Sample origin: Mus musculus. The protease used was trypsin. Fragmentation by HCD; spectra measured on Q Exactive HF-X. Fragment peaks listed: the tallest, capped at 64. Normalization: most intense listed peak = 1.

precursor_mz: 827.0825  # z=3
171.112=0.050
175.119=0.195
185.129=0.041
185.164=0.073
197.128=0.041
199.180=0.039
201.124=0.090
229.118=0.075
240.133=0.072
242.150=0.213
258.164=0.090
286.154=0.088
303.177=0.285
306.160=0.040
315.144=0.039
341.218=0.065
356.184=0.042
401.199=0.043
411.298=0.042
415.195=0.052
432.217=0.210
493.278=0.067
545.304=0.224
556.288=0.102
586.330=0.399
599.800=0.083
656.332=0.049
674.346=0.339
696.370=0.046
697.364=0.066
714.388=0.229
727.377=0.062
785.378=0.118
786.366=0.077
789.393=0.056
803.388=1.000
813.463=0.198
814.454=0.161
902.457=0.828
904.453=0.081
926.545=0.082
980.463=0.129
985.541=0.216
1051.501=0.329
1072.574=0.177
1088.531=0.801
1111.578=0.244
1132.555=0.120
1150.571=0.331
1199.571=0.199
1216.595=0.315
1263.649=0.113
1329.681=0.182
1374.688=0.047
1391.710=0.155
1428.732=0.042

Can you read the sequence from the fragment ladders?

Precursor m/z 827.0825 at 3+ works out to 2478.226 Da neutral mass.

y ions: C-terminus first, starting mass water plus a proton (19.018):
y1 175.119: +156.101 = R
y2 303.177: +128.058 = Q
y3 432.217: +129.040 = E
y4 545.304: +113.087 = L/I
y5 674.346: +129.042 = E
y6 803.388: +129.042 = E
y7 902.457: +99.069 = V
y8 1088.531: +186.074 = W
y9 1216.595: +128.064 = Q
y10 1329.681: +113.086 = L/I
y11 1428.732: +99.051 = V
Beyond the last y ion, up to the whole peptide (MH+): 1050.50 = an open gap

b ladder (N-terminus first), start = proton (1.007):
b(n) 980.463: +979.456 = an open gap
b(n) 1051.501: +71.038 = A
b(n) 1150.571: +99.070 = V
b(n) 1263.649: +113.078 = L/I
b(n) 1391.710: +128.061 = Q

These singly charged ions give only part of the sequence: [gap 979.456]AVLQWVEELEQR. L stands for leucine or isoleucine, which have the same mass.

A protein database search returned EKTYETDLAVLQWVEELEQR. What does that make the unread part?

Gap 979.456 -> EKTYETDL (979.450)
Total: 2478.228 Da calculated, 2478.226 Da from the precursor.

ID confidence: 0.99
Fragment annotation:
171.112 internal AV
175.119 y(1)
185.129 internal LA
201.124 internal DL-CO
229.118 internal DL
240.133 b(2)-H2O
242.150 internal LQ
286.154 y(2)-NH3
303.177 y(2)
315.144 internal QW
341.218 internal VLQ
415.195 y(3)-NH3
432.217 y(3)
545.304 y(4)
599.800 y(9)-H2O(2+)
656.332 y(5)-H2O
674.346 y(5)
696.370 b(12)(2+)
785.378 y(6)-H2O
786.366 y(6)-NH3
789.393 b(13)(2+)
803.388 y(6)
902.457 y(7)
980.463 b(8)
1051.501 b(9)
1088.531 y(8)
1132.555 b(10)-H2O
1150.571 b(10)
1199.571 y(9)-NH3
1216.595 y(9)
1263.649 b(11)
1329.681 y(10)
1374.688 b(12)-NH3
1391.710 b(12)
1428.732 y(11)